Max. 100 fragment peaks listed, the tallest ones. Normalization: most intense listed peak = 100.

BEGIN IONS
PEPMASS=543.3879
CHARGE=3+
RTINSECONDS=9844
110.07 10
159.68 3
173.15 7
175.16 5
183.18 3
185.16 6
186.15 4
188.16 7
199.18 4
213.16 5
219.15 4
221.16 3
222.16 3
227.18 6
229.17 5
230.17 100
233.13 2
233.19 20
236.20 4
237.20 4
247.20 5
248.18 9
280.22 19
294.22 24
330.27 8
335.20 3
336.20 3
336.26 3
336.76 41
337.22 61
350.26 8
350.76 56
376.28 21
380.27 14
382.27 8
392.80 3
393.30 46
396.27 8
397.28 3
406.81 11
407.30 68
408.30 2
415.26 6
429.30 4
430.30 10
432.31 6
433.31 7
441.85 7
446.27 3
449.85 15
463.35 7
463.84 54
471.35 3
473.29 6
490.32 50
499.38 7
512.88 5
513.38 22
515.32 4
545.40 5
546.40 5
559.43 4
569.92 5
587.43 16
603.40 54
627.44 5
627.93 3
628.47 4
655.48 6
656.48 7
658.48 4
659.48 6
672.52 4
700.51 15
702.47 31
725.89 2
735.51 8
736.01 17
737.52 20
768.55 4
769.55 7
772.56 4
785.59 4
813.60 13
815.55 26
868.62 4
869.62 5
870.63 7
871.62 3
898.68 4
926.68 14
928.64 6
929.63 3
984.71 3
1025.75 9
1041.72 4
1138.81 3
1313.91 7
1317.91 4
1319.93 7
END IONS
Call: (tmt)-K(tmt)LILVLNK(tmt)
How sure: 99%
Modified residues: a TMT 6/10/11-plex tag on the N-terminus, a TMT 6/10/11-plex tag on K1 and a TMT 6/10/11-plex tag on K8
Calculated mass: 1627.1369 Da
Bond coverage: 7 of 7
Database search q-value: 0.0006
Protein's organism: Mus musculus
Labelled peaks: 376.28 (y1) | 490.32 (y2) | 603.40 (y3) | 702.47 (y4) | 815.55 (y5) | 928.64 (y6) | 1041.72 (y7) | 587.43 (b1) | 294.22 (b1^2+) | 700.51 (b2) | 350.76 (b2^2+) | 813.60 (b3) | 407.30 (b3^2+) | 926.68 (b4) | 463.84 (b4^2+) | 1025.75 (b5) | 513.38 (b5^2+) | 569.92 (b6^2+) | 473.29 (y2-NH3) | 559.43 (a1) | 672.52 (a2) | 898.68 (a4) | 185.16 (internal LV-CO) | 199.18 (internal LI-CO) | 213.16 (internal LV) | 227.18 (internal LI) | 230.17 (cleaved tag)

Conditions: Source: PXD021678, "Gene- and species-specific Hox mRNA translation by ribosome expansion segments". The analysed material came from Mus musculus. The sample: strain: C3H/10T1/2; material: cell lysate; extract: 4xS1m aptamer RNA pulldown, RNase A eluate. Protease used: trypsin. Acquisition: HCD on LTQ Orbitrap Elite.